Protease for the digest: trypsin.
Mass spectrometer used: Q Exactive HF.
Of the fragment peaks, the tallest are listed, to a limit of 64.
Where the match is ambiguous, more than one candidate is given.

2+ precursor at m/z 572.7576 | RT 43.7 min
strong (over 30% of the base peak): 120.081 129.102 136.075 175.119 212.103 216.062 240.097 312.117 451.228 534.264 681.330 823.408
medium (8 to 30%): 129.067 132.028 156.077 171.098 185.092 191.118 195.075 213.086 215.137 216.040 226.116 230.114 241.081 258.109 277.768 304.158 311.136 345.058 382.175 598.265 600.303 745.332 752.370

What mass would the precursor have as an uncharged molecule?
Neutral mass = 2 × (m/z − 1.00728) = 1143.501 Da.

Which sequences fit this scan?
QEAAFM[+15.9949]FER
Confidence in the match: confident
Runners-up: none close

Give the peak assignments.
Imm-F (120.081), y1 (175.119), a2 (230.114), b2-H2O (240.097), b2-NH3 (241.081), b2 (258.109), y2 (304.158), b3-H2O (311.136), b3-NH3 (312.117), b4-H2O (382.175), y3 (451.228), y4-CH4SO (534.264), y4 (598.265), y5-CH4SO (681.330), y5 (745.332), y6-CH4SO (752.370), y7-CH4SO (823.408)

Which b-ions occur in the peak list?
b2.